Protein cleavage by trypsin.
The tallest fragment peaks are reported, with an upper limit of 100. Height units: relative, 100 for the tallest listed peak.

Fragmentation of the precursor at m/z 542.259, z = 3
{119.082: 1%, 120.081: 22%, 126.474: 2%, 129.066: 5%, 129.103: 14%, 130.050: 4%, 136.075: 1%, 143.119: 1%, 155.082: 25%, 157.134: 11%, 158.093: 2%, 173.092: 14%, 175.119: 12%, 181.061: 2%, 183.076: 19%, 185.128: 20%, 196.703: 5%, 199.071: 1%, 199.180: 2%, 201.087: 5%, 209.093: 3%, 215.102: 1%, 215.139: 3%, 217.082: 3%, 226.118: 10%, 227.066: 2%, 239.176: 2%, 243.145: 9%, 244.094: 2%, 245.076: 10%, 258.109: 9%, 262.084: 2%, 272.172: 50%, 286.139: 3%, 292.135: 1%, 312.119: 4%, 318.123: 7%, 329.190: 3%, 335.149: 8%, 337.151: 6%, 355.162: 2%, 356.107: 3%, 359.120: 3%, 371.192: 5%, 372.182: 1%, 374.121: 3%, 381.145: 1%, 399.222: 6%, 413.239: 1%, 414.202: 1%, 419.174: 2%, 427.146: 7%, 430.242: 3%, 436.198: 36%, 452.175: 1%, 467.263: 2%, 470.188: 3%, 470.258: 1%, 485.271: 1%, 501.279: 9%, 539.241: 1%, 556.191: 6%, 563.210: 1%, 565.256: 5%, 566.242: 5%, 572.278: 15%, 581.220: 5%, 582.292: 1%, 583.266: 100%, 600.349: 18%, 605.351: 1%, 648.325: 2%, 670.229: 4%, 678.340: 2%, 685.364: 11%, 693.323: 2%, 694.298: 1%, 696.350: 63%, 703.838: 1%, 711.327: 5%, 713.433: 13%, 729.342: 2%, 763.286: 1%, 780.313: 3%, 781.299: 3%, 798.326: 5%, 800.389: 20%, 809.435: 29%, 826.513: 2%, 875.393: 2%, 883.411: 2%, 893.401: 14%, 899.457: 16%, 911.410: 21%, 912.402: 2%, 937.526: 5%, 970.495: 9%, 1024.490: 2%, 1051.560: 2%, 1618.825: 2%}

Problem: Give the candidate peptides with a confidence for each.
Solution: EAEDENKLLFTC[Carbamidomethyl]R (prob. 99%)

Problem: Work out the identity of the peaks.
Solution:
m/z 120.081: imm. F
m/z 158.093: y1-NH3
m/z 173.092: a2
m/z 175.119: y1
m/z 183.076: b2-H2O
m/z 201.087: b2
m/z 217.082: int(ED-CO)
m/z 227.066: int(ED-H2O)
m/z 243.145: int(NK)
m/z 244.094: int(EN)
m/z 245.076: int(ED)
m/z 262.084: int(TC[Carbamidomethyl])
m/z 292.135: y4^2+
m/z 312.119: b3-H2O
m/z 318.123: y2-NH3
m/z 335.149: y2
m/z 356.107: int(EDE-H2O)
m/z 359.120: int(DEN)
m/z 374.121: int(EDE)
m/z 419.174: y3-NH3
m/z 427.146: b4-H2O
m/z 436.198: y3
m/z 485.271: int(ENKL)
m/z 556.191: b5-H2O
m/z 565.256: y4-H2O
m/z 566.242: y4-NH3
m/z 582.292: y9-NH3^2+
m/z 583.266: y4
m/z 648.325: y10^2+
m/z 670.229: b6-H2O
m/z 678.340: y5-H2O
m/z 696.350: y5
m/z 703.838: y11-H2O^2+
m/z 798.326: b7-H2O
m/z 809.435: y6
m/z 911.410: b8-H2O
m/z 912.402: b8-NH3
m/z 937.526: y7
m/z 1024.490: b9-H2O
Likely also present: GAEIIVATPGR, charge 2, m/z 542.31; its peaks: b2 129.066, b3 258.109, y3 329.190, b4 371.192, y4 430.242, y5 501.279, y6 600.349, y7 713.433, y8 826.513